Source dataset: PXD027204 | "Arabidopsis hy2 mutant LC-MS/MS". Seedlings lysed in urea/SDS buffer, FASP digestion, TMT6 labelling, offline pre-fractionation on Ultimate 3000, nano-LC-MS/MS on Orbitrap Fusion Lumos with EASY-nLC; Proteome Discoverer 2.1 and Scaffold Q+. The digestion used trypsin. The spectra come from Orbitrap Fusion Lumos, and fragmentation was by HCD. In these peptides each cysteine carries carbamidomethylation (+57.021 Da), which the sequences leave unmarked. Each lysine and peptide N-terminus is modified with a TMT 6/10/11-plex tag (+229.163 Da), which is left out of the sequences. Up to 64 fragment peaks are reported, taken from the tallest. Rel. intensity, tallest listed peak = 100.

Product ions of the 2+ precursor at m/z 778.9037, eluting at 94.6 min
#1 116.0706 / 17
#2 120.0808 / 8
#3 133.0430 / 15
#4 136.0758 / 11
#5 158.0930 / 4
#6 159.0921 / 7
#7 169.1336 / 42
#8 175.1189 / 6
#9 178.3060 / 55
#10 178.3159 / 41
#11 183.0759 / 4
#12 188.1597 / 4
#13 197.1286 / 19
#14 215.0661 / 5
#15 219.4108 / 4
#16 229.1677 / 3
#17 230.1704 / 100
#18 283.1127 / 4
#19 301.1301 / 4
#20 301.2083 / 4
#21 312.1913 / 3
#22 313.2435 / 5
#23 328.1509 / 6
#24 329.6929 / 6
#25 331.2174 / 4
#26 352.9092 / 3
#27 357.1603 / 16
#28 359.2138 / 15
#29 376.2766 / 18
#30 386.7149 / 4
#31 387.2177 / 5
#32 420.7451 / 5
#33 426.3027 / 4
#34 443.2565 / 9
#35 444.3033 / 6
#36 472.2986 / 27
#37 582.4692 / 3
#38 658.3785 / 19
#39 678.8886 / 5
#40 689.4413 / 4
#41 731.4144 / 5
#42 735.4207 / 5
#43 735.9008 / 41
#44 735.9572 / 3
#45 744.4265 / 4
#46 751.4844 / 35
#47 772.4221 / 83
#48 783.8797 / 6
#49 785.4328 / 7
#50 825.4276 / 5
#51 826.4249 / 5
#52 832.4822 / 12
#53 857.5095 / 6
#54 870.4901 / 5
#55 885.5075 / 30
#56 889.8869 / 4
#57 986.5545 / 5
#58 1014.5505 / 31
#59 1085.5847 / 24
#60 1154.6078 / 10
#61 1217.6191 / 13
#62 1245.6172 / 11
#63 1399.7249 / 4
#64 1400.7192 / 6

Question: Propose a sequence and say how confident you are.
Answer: EIWNIEACPVP
Assignment confidence: 99%

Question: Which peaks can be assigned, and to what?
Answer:
116.0706	y1
133.0430	imm C(cam)
159.0921	imm W
197.1286	y2-H2O
230.1704	tag ion
312.1913	y3
331.2174	a1
357.1603	int(CPV)
359.2138	b1
444.3033	a2
472.2986	b2
658.3785	b3
744.4265	a4
772.4221	b4
857.5095	a5
885.5075	b5
986.5545	a6
1014.5505	b6
1085.5847	b7
1217.6191	a8
1245.6172	b8

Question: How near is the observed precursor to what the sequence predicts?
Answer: The expected m/z is 778.9027, making the error +1.3 ppm.

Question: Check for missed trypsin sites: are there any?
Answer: Zero missed sites.

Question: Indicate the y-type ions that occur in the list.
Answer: y1 and y3.

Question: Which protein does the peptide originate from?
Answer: Alpha-glucan phosphorylase 2, cytosolic (PHS2, Q9SD76), residues 831 to 841; it is shared, with other genes numbering 1.